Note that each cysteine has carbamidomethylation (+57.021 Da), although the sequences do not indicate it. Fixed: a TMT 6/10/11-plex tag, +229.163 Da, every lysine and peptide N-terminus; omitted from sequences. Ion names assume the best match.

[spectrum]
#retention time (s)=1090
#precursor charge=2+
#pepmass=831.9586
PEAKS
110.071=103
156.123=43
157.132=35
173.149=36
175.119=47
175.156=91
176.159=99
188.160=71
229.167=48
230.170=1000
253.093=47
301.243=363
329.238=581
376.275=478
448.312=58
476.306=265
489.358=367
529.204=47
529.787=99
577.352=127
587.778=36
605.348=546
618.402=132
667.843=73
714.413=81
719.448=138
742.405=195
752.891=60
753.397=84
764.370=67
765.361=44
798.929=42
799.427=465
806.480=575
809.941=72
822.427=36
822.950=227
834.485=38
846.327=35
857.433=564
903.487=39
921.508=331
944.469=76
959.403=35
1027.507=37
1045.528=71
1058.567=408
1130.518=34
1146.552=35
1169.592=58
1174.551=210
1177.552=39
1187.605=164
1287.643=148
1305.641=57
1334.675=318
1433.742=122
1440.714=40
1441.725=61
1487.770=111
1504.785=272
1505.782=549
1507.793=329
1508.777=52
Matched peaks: 110.071 imm(H) | 230.170 intact tag | 253.093 internal-HD | 301.243 a1+ | 329.238 b1+ | 376.275 y1+ | 448.312 a2+ | 476.306 b2+ | 489.358 y2+ | 529.204 internal-FEHD | 529.787 y7++ | 577.352 a3+ | 587.778 b8++ | 605.348 b3+ | 618.402 y3+ | 667.843 y9++ | 714.413 a4+ | 719.448 y4+ | 742.405 b4+ | 806.480 y5+ | 822.950 prec-H2O++ | 857.433 b5+ | 921.508 y6+ | 944.469 b6+ | 1027.507 b7-H2O+ | 1058.567 y7+ | 1169.592 y8-H2O+ | 1174.551 b8+ | 1187.605 y8+ | 1287.643 b9+ | 1334.675 y9+
Best candidate: VFEHDSTELK (99%)
Modifications: only the fixed ones; Chemical formula: C69[13C]8H121N15[15N]2O23; Explained intensity: 71%; Cleavages seen: 9 of 9; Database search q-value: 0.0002; Precursor neutral mass: 1661.903 Da

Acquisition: The sample originates from Gallus gallus. Recorded for this sample: strain: specific-pathogen-free chicken; material: bursa of Fabricius; fraction: 5. Digest: trypsin. Run on Q Exactive Plus, fragmented with HCD.